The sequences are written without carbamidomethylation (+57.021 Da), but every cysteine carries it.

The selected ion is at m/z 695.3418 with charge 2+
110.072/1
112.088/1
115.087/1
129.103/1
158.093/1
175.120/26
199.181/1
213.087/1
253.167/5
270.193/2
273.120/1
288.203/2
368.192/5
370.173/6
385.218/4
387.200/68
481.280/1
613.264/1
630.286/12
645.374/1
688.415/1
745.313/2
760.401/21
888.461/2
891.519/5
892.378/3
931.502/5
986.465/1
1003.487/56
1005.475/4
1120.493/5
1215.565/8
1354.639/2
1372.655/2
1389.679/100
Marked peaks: 1389.679 is precursor; 387.200 is y_3; 1003.487 is b_8; 175.120 is y_1; 760.401 is b_6; 630.286 is y_5; 1215.565 is b_10; 370.173 is y_3-NH3; 1120.493 is y_9; 253.167 is b_2-NH3; 368.192 is b_3-NH3; 1005.475 is y_8; 385.218 is b_3; 892.378 is y_7; 270.193 is b_2; 888.461 is b_7; 745.313 is y_6; 645.374 is b_5; 213.087 is int DP; 986.465 is b_8-NH3; 481.280 is b_4-NH3; 112.088 is imm(R-NH3); 158.093 is y_1-NH3; 273.120 is y_2-NH3; 613.264 is y_5-NH3
Call: LRDLFDQDPDR [very high]
Modified residues: none; Precursor error: +0.4 ppm; Bonds covered: 8 of 10; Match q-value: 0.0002; Source protein: Glucose-6-phosphate isomerase (pgi, A0ABY3Z9F7); Precursor neutral mass: 1388.669 Da; Order not fixed by the main ion series: L1-R2, P9-D10

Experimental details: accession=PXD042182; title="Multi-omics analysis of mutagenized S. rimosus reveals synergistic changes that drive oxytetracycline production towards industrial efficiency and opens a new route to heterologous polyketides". Sample source (organism): Streptomyces rimosus subsp. rimosus. Digestion of the proteins employed trypsin. The mass spectrometer used for acquisition was Q Exactive HF. Peaks come from MaxQuant's processed lists, in which most multiply charged fragments are given as 1+.